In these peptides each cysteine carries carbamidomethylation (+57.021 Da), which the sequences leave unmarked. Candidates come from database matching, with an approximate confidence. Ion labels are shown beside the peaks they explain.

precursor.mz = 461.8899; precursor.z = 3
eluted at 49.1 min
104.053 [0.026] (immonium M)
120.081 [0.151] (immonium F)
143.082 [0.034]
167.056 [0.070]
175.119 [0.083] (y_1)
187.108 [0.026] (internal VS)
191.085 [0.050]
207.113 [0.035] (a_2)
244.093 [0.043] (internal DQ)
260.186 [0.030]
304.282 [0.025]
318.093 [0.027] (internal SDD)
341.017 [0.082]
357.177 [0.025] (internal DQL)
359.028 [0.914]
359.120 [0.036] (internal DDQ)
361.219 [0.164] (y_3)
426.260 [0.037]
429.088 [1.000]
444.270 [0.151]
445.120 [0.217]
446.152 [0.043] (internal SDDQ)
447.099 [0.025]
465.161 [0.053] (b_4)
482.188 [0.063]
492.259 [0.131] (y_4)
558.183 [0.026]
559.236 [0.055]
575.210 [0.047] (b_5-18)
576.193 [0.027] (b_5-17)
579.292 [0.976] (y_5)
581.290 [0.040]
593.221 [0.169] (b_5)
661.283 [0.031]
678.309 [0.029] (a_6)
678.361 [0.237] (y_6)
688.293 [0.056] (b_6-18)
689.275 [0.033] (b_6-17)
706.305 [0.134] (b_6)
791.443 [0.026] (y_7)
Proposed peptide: FSDDQLVSMSVR, secure
Modifications: none
Error: -1.5 ppm
Matched intensity: 47%
Cleavages seen: 7 of 11
Residues whose order the peaks leave open: F1-D4, S10-V11

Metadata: Organism: Homo sapiens. Sample conditions: strain: U2OS; material: cells; extract: SUMO-modified peptides enriched; method: Q Exactive HF, fractionated; fraction: fraction 3. Digestion enzyme: trypsin. Ion dissociation was performed by HCD.